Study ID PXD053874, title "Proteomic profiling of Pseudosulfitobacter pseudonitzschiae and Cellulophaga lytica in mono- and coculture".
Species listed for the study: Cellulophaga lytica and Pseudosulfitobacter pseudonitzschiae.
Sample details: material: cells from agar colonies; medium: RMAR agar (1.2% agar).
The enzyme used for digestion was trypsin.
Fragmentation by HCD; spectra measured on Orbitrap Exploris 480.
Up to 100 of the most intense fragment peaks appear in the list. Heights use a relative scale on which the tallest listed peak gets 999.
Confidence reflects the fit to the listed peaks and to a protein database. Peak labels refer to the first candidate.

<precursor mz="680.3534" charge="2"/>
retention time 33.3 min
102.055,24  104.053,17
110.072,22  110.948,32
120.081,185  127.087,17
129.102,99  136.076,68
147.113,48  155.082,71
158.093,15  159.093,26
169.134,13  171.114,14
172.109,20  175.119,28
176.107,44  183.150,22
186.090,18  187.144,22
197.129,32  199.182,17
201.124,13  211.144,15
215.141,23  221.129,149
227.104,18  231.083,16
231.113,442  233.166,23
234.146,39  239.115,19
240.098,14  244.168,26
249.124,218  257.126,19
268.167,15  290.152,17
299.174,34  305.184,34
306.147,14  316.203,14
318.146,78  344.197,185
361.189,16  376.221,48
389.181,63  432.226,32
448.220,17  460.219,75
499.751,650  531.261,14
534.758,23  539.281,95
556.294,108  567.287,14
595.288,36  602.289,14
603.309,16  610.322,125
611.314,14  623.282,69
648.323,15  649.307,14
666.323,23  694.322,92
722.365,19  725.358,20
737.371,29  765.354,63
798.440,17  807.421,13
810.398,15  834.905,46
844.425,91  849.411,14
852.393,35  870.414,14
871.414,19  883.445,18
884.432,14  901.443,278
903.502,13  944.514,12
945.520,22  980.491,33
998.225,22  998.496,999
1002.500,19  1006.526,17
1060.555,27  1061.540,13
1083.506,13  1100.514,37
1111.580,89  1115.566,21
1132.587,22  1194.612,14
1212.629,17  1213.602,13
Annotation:
m/z 120.081: immonium F
m/z 127.087: PG-CO internal
m/z 129.102: y1-H2O+
m/z 136.076: immonium Y
m/z 147.113: y1+
m/z 155.082: PG internal
m/z 183.150: LP-CO internal
m/z 187.144: TL-CO internal
m/z 197.129: TL-H2O internal
m/z 211.144: LP internal
m/z 215.141: TL internal
m/z 221.129: a2+
m/z 231.113: b2-H2O+
m/z 234.146: y2+
m/z 249.124: b2+
m/z 268.167: LPG internal
m/z 305.184: y3+
m/z 306.147: YAA internal
m/z 318.146: PGY internal
m/z 344.197: b3-H2O+
m/z 376.221: y4+
m/z 389.181: PGYA internal
m/z 460.219: PGYAA internal
m/z 499.751: y10++
m/z 539.281: y5+
m/z 556.294: y11++
m/z 610.322: y6+
m/z 623.282: PGYAAY internal
m/z 844.425: y8+
m/z 901.443: y9+
m/z 980.491: y10-H2O+
m/z 998.496: y10+
m/z 1111.580: y11+
m/z 1194.612: y12-H2O+
m/z 1212.629: y12+
m/z 1213.602: b12+
Top hit: FTLPGYAAYAASK
Assignment confidence: very high, 99%
PTMs: none
Calculated monoisotopic mass: 1358.6871 Da
Precursor error: +3.8 ppm
Matched intensity: 76%
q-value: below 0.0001
Taxon: Cellulophaga lytica
Order not fixed by the main ion series: Y6-A7